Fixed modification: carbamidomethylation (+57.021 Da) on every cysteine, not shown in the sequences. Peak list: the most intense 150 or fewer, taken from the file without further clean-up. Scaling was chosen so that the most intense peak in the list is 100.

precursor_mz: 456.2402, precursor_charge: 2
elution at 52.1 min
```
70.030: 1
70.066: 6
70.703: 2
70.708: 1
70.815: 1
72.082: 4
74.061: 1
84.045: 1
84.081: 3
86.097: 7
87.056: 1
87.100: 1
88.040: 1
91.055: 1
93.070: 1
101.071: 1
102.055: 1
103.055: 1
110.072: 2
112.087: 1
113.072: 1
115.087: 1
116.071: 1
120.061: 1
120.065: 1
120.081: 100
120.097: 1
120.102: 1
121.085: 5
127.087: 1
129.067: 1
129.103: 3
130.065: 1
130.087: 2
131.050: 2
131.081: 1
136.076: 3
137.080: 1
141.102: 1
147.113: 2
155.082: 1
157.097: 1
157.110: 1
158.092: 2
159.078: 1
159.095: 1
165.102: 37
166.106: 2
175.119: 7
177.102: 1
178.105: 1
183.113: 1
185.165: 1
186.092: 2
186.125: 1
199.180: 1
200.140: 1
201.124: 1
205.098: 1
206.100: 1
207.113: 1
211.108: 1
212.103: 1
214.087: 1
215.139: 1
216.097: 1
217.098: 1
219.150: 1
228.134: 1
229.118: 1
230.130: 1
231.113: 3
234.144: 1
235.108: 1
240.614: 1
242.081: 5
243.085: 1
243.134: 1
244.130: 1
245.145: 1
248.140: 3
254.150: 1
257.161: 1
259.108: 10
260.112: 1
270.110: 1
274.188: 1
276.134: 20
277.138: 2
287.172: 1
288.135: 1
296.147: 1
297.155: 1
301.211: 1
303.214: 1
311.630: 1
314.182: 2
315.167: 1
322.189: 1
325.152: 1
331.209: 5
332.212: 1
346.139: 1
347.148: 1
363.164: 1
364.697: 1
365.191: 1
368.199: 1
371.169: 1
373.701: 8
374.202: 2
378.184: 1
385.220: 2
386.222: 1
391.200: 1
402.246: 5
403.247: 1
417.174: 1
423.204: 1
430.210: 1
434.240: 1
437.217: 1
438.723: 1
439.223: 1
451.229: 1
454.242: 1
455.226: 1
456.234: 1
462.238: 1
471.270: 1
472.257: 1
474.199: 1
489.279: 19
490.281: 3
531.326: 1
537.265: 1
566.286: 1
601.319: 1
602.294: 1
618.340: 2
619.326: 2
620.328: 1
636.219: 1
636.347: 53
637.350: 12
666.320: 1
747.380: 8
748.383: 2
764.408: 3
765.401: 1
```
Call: FQFSAGVR
Probability: 0.99
Mods: none | Molecular formula: C42H62N12O11 | Monoisotopic mass: 910.4661 Da | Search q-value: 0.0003 | Protein match: Outer membrane protein beta-barrel domain-containing protein (PBR_2786, D8DZ73) | Location: 540-547 | Observed mass: 910.466 Da
Identified fragments:
- immonium F, 120.081
- y6, 636.347
- b2, 276.134
- y5, 489.279
- y6 M+1, 637.350
- b2-NH3, 259.108
- y7-NH3, 747.380
- y7-H2O++, 373.701
- y1, 175.119
- y4, 402.246
- immonium F M+1, 121.085
- y3, 331.209
- immonium V, 72.082
- int. GV-CO, 129.103
- y5 M+1, 490.281
- y7, 764.408
- a2, 248.140
- y7-H2O++ M+1, 374.202
- y3-NH3, 314.182
- b2 M+1, 277.138
- y7-NH3 M+1, 748.383
- y6-NH3, 619.326
- y1-NH3, 158.092
- y4-NH3, 385.220
- y6-H2O, 618.340
- b2-NH3 M+1, 260.112
- immonium Q-NH3, 84.045
- int. SA, 159.078
- y2, 274.188
- y2-NH3, 257.161
- int. AGV, 228.134
- immonium Q, 101.071
- int. QFS, 363.164
- y5++, 245.145
- y5-NH3, 472.257
- b3, 423.204
- int. FS-CO, 207.113
- y4 M+1, 403.247
- int. SAGV, 315.167
- int. FS, 235.108
- y1-NH3 M+1, 159.095
- y3 M+1, 332.212
- immonium R-NH3, 112.087
- int. GV, 157.097
- int. SAG, 216.097
- y4-NH3 M+1, 386.222
- int. SA-CO, 131.081
- y5-H2O, 471.270
- int. FS-H2O, 217.098
- y6-NH3 M+1, 620.328
- y1-H2O, 157.110
- int. AG, 129.067

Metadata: Sample origin: Segatella baroniae B14. Conditions of this sample: strain: B14; material: cells; medium: M2-B. Protease for the digest: trypsin. MS instrument: Q Exactive HF | fragmentation: HCD.